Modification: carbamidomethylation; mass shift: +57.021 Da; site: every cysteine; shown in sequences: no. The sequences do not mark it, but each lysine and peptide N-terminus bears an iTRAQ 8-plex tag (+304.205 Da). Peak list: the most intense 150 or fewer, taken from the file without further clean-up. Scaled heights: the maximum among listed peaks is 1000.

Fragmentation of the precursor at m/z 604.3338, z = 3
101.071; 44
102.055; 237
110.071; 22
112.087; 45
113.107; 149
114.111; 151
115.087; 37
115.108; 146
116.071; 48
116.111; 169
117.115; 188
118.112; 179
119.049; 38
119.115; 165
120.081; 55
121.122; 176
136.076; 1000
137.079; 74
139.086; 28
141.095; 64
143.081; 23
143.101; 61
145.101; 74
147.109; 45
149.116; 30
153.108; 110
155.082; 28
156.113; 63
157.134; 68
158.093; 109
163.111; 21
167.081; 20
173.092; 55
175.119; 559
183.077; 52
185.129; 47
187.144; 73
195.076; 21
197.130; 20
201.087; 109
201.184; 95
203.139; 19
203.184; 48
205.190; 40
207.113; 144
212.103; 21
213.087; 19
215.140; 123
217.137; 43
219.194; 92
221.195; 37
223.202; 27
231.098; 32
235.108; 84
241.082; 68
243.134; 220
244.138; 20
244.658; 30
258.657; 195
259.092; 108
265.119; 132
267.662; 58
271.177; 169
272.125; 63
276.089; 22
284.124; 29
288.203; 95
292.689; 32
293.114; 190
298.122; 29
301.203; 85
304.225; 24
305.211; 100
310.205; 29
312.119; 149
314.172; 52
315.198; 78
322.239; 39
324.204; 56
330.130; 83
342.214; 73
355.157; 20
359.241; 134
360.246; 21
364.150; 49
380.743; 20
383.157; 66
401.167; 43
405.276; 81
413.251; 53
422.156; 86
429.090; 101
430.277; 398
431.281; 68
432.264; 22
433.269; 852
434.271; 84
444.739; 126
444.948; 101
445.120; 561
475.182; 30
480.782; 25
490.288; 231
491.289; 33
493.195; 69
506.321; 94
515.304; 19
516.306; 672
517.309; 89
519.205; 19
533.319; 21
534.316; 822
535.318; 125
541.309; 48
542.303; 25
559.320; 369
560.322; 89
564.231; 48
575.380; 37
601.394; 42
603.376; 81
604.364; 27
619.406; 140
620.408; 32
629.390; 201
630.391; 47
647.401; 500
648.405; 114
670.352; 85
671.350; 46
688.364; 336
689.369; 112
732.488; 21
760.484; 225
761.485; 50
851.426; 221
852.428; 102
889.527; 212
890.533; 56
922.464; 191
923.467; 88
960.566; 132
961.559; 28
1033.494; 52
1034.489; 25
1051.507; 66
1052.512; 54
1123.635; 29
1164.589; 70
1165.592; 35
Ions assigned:
- Q immonium, 101.071
- E immonium, 102.055
- R-17 immonium, 112.087
- reporter ion, 113.107
- reporter ion, 114.111
- int. AA-28, 115.087
- reporter ion, 115.108
- reporter ion, 116.111
- reporter ion, 117.115
- reporter ion, 118.112
- reporter ion, 119.115
- reporter ion, 121.122
- Y immonium, 136.076
- Y immonium isotope, 137.079
- int. AA, 143.081
- int. AL-28, 157.134
- y1-17, 158.093
- int. EA-28, 173.092
- y1, 175.119
- int. EA-18, 183.077
- int. AL, 185.129
- int. TI-28, 187.144
- int. TI-18, 197.130
- int. EA, 201.087
- int. AY-28, 207.113
- int. TI, 215.140
- int. EE-28, 231.098
- int. AY, 235.108
- int. EE-18, 241.082
- int. LE, 243.134
- int. LE isotope, 244.138
- int. EE, 259.092
- int. YE-28, 265.119
- y2-17, 271.177
- int. EAA, 272.125
- y2, 288.203
- int. YE, 293.114
- intact tag, 305.211
- int. EEA-18, 312.119
- int. LEA, 314.172
- int. EEA, 330.130
- y3-17, 342.214
- y3, 359.241
- y3 isotope, 360.246
- int. EAY, 364.150
- int. EEAA, 401.167
- a1, 405.276
- y4-17, 413.251
- int. YEE, 422.156
- y4, 430.277
- y4 isotope, 431.281
- b1, 433.269
- b1 isotope, 434.271
- int. EAYE, 493.195
- a2, 506.321
- b2-18, 516.306
- b2-18 isotope, 517.309
- b2, 534.316
- b2 isotope, 535.318
- y5-18, 541.309
- y5, 559.320
- y5 isotope, 560.322
- a3, 619.406
- a3 isotope, 620.408
- b3-18, 629.390
- b3-18 isotope, 630.391
- b3, 647.401
- b3 isotope, 648.405
- y6-18, 670.352
- y6-18 isotope, 671.350
- y6, 688.364
- y6 isotope, 689.369
- a4, 732.488
- b4, 760.484
- b4 isotope, 761.485
- y7, 851.426
- y7 isotope, 852.428
- b5, 889.527
- b5 isotope, 890.533
- y8, 922.464
- y8 isotope, 923.467
- b6, 960.566
- b6 isotope, 961.559
- y9-18, 1033.494
- y9-18 isotope, 1034.489
- y9, 1051.507
- y9 isotope, 1052.512
- b7, 1123.635
- y10, 1164.589
- y10 isotope, 1165.592
Assignment: QTILEAYEEAALR [99%]
Monoisotopic mass: 1809.9779 Da; Mass error: +0.9 ppm; Share of listed intensity explained: 79%; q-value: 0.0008; Order not fixed by the main ion series: none

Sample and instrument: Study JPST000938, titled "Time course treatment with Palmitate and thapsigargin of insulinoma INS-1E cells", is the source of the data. The sample analysed here came from Rattus rattus. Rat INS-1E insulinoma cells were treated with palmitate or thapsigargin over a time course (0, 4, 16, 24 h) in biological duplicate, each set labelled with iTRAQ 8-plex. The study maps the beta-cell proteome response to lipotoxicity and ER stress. Recorded for this sample: material: INS-1E insulinoma cells; strain: INS-1E. Digest: trypsin. The spectra come from LTQ Orbitrap Velos, and fragmentation was by HCD.